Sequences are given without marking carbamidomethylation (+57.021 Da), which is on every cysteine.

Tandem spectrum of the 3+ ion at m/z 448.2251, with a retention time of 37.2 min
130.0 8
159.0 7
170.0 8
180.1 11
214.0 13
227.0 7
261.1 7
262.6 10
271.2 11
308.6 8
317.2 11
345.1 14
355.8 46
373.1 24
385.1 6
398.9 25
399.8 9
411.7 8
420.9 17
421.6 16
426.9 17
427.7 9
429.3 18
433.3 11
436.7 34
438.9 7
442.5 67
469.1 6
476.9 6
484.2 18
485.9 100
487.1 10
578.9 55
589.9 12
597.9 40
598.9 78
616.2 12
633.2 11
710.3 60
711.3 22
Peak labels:
ion	m/z
y1-17	130.0
b4^2+	317.2
a2	345.1
y6^2+	355.8
b2	373.1
y3	385.1
y7^2+	429.3
prec-18^3+	442.5
y8-18^2+	476.9
y4	484.2
y8^2+	485.9
y9^2+	578.9
b9-18^2+	589.9
b9^2+	598.9
b4	633.2
y6	710.3
y6 iso1	711.3
Proposed sequence: WWLM[Oxidation]PEVHTK (99%)
Chemical formula: C64H91N15O15S
Theoretical neutral mass: 1341.6540 Da
Error: -0.4 ppm
Explained intensity: 65%
Backbone bonds with an ion: 7 of 9
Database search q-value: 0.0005
Observed mass: 1341.653 Da

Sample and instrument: The sample: run type: standard; material: synthetic tryptic peptide pool. MS instrument: Orbitrap Fusion ETD | fragmentation: CID. Fragment tolerance: 0.5 m/z. No biological sample was used; the peptides were synthesised.